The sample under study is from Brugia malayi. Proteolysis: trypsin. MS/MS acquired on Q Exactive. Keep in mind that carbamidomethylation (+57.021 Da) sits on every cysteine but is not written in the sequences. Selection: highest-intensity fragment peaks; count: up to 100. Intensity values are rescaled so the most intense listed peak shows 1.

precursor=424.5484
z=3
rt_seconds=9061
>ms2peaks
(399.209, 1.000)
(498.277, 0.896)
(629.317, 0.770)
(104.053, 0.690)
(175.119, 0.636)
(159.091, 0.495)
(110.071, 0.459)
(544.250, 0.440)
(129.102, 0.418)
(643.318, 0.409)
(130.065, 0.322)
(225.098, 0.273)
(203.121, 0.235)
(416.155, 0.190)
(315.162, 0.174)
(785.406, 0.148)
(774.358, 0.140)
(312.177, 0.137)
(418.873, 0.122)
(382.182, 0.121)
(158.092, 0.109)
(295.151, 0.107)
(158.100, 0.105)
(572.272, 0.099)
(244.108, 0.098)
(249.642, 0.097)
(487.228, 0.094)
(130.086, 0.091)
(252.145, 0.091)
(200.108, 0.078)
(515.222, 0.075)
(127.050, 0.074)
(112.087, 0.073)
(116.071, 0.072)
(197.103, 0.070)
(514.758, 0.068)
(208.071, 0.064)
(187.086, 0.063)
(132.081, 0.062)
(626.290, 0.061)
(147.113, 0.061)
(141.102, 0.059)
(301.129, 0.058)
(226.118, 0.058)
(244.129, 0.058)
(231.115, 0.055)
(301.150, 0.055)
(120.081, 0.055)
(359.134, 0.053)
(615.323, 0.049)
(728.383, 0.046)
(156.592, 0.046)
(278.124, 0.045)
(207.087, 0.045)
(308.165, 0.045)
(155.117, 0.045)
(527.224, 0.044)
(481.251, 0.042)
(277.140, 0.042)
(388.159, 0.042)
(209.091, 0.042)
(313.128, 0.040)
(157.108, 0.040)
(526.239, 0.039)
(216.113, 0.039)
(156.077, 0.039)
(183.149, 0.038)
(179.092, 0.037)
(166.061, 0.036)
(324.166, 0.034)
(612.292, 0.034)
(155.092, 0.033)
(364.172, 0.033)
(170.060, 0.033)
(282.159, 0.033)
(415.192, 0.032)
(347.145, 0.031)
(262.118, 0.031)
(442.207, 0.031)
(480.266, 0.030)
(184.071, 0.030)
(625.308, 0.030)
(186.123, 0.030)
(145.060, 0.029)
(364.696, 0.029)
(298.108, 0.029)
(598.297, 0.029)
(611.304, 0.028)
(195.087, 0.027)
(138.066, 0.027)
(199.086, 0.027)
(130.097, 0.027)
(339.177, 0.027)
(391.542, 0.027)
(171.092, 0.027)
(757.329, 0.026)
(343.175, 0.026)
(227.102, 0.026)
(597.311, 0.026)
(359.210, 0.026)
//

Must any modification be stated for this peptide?
Yes, deamidation on N2.

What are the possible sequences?
KN[+0.9840]GWGVMVSHR
Confidence in the match: confident
Other possibilities: nothing close

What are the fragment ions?
mz,ion
399.209,y3
498.277,y4
629.317,y5
104.053,immonium M
175.119,y1
159.091,immonium W
110.071,immonium H
544.250,b5
643.318,b6
225.098,int SH
203.121,int VM-28
416.155,int N[+0.9840]GWG
315.162,y5^2
785.406,y7
774.358,b7
312.177,y2
418.873,precursor-17^3
382.182,y3-17
158.092,y1-17
295.151,y2-17
572.272,y10^2
244.108,int GW
249.642,y4^2
487.228,b4
200.108,y3^2
112.087,immonium R-17
197.103,int SH-28
514.758,y9^2
626.290,b6-17
301.129,int GWG
226.118,b2-18
244.129,b2
231.115,int VM
301.150,b3
359.134,int N[+0.9840]GW
615.323,a6
728.383,y6
156.592,y2^2
207.087,int SH-18
527.224,b5-17
481.251,y4-17
157.108,y1-18
526.239,b5-18
216.113,int GW-28
324.166,int VSH
612.292,y5-17
480.266,y4-18
625.308,b6-18
364.696,y6^2
611.304,y5-18
757.329,b7-17
343.175,int WGV
227.102,b2-17

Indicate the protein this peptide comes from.
Enolase (W5XWA0), residues 365 to 375; number of other genes with the same peptide: 2.

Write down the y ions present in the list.
y1, y2, y3, y4, y5, y6, y7, y9 and y10.